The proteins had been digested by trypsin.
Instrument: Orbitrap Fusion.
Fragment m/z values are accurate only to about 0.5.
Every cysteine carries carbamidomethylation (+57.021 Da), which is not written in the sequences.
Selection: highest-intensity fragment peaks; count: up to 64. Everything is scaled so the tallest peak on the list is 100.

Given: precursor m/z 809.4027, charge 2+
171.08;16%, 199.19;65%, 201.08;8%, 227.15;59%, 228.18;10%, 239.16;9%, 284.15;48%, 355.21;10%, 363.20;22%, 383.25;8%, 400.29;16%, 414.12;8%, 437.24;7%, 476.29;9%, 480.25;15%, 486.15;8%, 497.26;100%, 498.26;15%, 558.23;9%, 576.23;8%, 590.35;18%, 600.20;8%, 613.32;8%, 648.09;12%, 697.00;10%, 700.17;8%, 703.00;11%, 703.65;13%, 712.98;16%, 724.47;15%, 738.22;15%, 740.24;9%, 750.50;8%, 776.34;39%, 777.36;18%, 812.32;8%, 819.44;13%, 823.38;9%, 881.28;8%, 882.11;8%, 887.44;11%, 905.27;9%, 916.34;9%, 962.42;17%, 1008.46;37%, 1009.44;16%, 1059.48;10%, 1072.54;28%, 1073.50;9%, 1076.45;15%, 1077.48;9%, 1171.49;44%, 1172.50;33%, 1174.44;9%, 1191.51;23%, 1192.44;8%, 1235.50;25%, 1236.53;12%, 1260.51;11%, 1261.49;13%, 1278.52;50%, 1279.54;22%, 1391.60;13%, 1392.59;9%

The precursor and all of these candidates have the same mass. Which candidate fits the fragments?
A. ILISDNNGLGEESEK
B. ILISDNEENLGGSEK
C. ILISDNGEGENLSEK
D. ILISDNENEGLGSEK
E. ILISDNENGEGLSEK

Choose C, ILISDNGEGENLSEK. b and y ion matches: 7 for A, 8 for B, 12 for C, 8 for D and 8 for E.

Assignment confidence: 0.99
Peak labels: y3+ 363.20 | y4+ 476.29 | y5+ 590.35 | y7+ 776.34 | y8+ 905.27 | y9+ 962.42 | y10+ 1076.45 | y11+ 1191.51 | y12+ 1278.52 | y13+ 1391.60 | b2+ 227.15 | y8-H2O+ 887.44 | y10-NH3+ 1059.48 | y11-NH3+ 1174.44 | y12-H2O+ 1260.51 | y12-NH3+ 1261.49 | b9-H2O+ 881.28 | a2+ 199.19 | y7+ 13C 777.36 | y10+ 13C 1077.48 | y11+ 13C 1192.44 | y12+ 13C 1279.54 | y13+ 13C 1392.59